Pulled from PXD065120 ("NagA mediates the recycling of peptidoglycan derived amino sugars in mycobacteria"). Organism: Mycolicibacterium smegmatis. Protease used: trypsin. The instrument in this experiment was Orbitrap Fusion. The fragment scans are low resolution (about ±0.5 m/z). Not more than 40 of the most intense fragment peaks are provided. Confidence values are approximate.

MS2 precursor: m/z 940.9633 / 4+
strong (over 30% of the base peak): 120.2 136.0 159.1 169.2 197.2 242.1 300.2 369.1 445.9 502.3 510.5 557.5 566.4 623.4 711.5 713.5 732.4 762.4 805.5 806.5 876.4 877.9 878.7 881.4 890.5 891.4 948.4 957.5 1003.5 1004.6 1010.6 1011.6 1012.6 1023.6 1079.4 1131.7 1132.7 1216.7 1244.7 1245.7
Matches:
* FDRLTEQLQILTGM[+15.9949]WGTPVGDTFDFAGTHYTVK | strong
Mods: oxidation on M14 | Molecular formula: C171H254N42O52S | Monoisotopic mass: 3759.8243 Da | Intensity explained: 56% | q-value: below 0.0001 | Neutral mass: 3759.824 Da | Order taken from the database: F1-E6, L11-D24, G27-H29, Y30-K33
Interpreted peaks: 877.9: y16++ or y24+++ | 1131.7: b9+ | 566.4: b9++ | 890.5: b7+ | 159.1: W immonium | 1003.5: b8+ | 136.0: Y immonium | 510.5: y4+ | 1132.7: b9+ isotope | 120.2: F immonium | 1244.7: b10+ | 876.4: y8+ | 502.3: b8++ | 805.5: y7+ | 1023.6: y9+ | 1245.7: b10+ isotope | 1004.6: b8+ isotope | 762.4: b6+ | 445.9: b7++ | 891.4: b7+ isotope